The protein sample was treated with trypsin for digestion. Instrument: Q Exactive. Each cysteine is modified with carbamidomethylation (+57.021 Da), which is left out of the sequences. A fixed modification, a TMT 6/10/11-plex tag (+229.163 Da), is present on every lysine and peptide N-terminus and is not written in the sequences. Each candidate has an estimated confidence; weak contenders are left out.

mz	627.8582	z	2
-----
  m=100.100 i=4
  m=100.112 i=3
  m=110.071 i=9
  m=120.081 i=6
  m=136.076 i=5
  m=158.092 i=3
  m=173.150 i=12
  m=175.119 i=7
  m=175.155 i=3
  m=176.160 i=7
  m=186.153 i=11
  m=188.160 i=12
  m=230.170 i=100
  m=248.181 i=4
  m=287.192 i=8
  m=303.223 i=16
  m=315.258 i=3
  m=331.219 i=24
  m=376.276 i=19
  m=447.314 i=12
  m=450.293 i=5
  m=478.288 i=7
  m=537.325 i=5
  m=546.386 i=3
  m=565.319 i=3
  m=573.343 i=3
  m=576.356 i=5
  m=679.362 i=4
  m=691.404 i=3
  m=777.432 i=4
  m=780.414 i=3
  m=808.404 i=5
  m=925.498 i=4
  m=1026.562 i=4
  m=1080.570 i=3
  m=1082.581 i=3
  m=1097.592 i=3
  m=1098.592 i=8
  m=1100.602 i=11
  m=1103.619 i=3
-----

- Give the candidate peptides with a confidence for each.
  TFSNEAK
Confidence: 0.99

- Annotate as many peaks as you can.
  y1 (376.276) | y2 (447.314) | y3 (576.356) | y5 (777.432) | b1 (331.219) | b2 (478.288) | b3 (565.319) | b4 (679.362) | b5 (808.404) | a1 (303.223) | a2 (450.293) | a3 (537.325) | a5 (780.414) | immonium F (120.081) | whole tag (230.170)

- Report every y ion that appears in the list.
  y1, y2, y3 and y5.

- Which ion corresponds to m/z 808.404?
  m/z 808.404 = b5; the first 5 residues (TFSNE), charge 1+.

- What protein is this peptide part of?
  Nuclear pore complex protein Nup214 (NUP214, P35658), residues 127 to 133.

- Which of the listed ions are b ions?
  b1, b2, b3, b4 and b5.